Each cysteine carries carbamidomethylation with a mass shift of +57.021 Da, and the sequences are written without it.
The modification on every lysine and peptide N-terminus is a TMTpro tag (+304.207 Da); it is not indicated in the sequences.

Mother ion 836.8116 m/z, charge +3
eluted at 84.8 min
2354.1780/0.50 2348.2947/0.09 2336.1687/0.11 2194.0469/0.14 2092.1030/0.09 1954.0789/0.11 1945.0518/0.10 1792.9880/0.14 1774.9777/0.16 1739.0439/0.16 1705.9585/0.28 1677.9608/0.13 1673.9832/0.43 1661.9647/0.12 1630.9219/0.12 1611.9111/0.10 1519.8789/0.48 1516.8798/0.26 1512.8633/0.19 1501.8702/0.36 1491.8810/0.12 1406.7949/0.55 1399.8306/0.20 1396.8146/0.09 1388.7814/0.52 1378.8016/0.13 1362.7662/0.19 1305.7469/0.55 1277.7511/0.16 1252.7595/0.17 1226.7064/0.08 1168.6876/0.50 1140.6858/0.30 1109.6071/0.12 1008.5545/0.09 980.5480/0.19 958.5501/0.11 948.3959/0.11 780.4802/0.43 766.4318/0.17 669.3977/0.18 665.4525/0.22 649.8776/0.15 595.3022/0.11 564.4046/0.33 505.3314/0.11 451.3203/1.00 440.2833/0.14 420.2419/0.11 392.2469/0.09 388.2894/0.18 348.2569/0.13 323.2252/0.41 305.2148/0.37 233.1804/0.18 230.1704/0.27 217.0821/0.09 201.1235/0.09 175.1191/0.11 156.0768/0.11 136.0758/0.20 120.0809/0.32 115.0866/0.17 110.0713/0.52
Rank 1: KCLELFTELAEDK (highly likely, 90%)
PTMs: only the fixed ones
Molecular formula: C94[13C]21H189N19[15N]6O33S
Precursor error: +0.1 ppm
Intensity explained: 17%
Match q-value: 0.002
Residues the ladder does not order: K1-L5, E8-L9, A10-D12
Ions assigned:
120.0809,immonium F
305.2148,whole tag
451.3203,y1+
766.4318,y4+
1008.5545,y6+
1109.6071,y7+
1252.7595,b5+
1399.8306,b6+

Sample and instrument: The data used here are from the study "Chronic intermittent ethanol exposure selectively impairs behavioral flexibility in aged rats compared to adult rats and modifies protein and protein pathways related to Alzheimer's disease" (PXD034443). Sampled organism(s): Rattus norvegicus. Sample details: material: hippocampus; time: aged (70 weeks old at start); tmt mix: ethanol gavage and water gavage rats; fraction: 7. The peptides come from proteins digested with trypsin. Which instrument? Q Exactive HF.